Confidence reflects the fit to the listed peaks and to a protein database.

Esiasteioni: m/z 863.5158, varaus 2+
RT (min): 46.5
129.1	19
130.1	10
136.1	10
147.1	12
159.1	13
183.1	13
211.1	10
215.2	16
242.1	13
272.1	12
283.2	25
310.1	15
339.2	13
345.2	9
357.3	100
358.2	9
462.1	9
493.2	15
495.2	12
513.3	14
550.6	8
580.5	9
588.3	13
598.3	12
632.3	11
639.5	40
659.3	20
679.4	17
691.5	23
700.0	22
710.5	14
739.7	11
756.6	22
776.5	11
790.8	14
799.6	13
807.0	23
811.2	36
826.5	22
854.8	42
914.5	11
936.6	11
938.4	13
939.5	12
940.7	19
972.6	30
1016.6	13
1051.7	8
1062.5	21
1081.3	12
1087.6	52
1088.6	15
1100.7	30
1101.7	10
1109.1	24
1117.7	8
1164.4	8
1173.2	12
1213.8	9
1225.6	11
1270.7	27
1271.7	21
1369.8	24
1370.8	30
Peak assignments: {"y3": 357.3, "b10": 1087.6, "precursor-H2O²⁺": 854.8, "y6": 639.5, "y9": 972.6, "y10": 1100.7, "y12": 1270.7, "b13": 1369.8, "y15²⁺": 807.0, "y14²⁺": 756.6, "y13²⁺": 700.0, "y12 isotope": 1271.7, "y1-H2O": 129.1, "b2": 215.2, "b10 isotope": 1088.6, "b5": 513.3, "y7": 710.5, "b9": 1016.6, "y2-H2O": 242.1, "y3-H2O": 339.2, "y1": 147.1, "a6 or y11-H2O²⁺": 598.3, "y10 isotope": 1101.7, "y11": 1213.8, "y3 isotope": 358.2}
Candidate peptides:
1) LTIQGLKDFAPGKPLK (very high, 99%)
PTMs: none
Molecular formula: C81H136N20O21
Calculated mass: 1725.0189 Da
Precursor mass error: -1.1 ppm
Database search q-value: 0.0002
Neutral mass: 1725.017 Da

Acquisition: Sample source (organism): Mus musculus. Recorded for this sample: strain: C57BL/6; material: jejunum enterocytes. The digest was prepared with trypsin. The fragments were produced by HCD. The fragment scans are low resolution (about ±0.5 m/z).